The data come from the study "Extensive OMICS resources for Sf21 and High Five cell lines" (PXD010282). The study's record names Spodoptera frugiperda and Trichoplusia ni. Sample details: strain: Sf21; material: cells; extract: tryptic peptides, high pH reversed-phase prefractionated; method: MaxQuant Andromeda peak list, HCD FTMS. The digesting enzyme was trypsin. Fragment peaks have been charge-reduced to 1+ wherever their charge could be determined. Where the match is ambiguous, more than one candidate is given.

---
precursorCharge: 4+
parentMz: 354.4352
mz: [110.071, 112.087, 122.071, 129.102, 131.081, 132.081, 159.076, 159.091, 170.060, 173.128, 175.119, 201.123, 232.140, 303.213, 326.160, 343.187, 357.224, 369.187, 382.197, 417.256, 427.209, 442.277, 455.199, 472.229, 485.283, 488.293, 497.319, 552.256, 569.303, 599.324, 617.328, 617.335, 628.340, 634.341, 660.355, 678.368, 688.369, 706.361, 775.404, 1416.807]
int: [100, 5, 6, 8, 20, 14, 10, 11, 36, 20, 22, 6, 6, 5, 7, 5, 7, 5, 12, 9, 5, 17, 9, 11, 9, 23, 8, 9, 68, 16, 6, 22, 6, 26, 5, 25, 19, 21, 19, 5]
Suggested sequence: WREPASAEANKR
Match confidence: firm, 99%
Modified residues: none
Chemical formula: C60H95N21O19
Precursor error: +0.3 ppm
Matched intensity: 30%
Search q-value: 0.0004
Precursor neutral mass: 1413.712 Da
Marked peaks: 488.293 y4+; 617.335 y5+; 175.119 y1+; 775.404 y7+; 688.369 y6+; 599.324 y5-H2O+; 472.229 b3+; 159.091 Imm-W; 455.199 b3-NH3+; 417.256 y3+; 552.256 b4-NH3+; 326.160 b2-NH3+; 343.187 b2+; 112.087 Imm-R-NH3; 303.213 y2+